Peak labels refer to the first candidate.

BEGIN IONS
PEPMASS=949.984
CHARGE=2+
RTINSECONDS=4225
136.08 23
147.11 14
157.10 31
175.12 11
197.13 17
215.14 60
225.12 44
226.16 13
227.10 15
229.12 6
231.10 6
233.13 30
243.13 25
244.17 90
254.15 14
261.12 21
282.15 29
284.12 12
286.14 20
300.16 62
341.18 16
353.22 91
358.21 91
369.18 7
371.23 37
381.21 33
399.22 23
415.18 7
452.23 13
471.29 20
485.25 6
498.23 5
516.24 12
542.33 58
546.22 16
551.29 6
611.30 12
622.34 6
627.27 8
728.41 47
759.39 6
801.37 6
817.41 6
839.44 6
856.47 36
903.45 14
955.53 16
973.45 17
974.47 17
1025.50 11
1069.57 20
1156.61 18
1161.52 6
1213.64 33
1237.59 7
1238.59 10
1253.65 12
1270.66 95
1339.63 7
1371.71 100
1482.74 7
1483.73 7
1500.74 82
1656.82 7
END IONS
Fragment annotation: 147.11 is y1, 244.17 is y2, 358.21 is y3, 471.29 is y4, 542.33 is y5, 728.41 is y6, 856.47 is y7, 955.53 is y8, 1069.57 is y9, 1156.61 is y10, 1213.64 is y11, 1270.66 is y12, 1371.71 is y13, 1500.74 is y14, 1656.82 is y16, 243.13 is b2, 300.16 is b3, 399.22 is b4, 226.16 is y2-18, 341.18 is y3-17, 839.44 is y7-17, 1482.74 is y14-18, 1483.73 is y14-17, 225.12 is b2-18, 282.15 is b3-18, 381.21 is b4-18, 611.30 is b6-18, 1025.50 is b11-18, 1339.63 is b13-18, 215.14 is a2, 371.23 is a4, 157.10 is int GV, 229.12 is int VE, 231.10 is int ET, 286.14 is int GVE, 485.25 is int VQWA
ID: EIGVETGGSNVQWAINPK
How sure: very high
Monoisotopic mass: 1897.9534 Da; Species: Paracoccus denitrificans; Measured neutral mass: 1897.953 Da; Order not shown by the fragments: E1-I2

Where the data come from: The specimen is from Paracoccus denitrificans PD1222. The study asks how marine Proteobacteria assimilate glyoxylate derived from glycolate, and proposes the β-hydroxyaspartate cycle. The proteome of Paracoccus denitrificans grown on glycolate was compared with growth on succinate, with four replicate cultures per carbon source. Experimental condition: strain: PD1222; material: cells; time: mid-exponential phase; extract: SDS lysate, tryptic peptides (SP3). Enzymatic digestion was performed using trypsin. MS used: Q Exactive.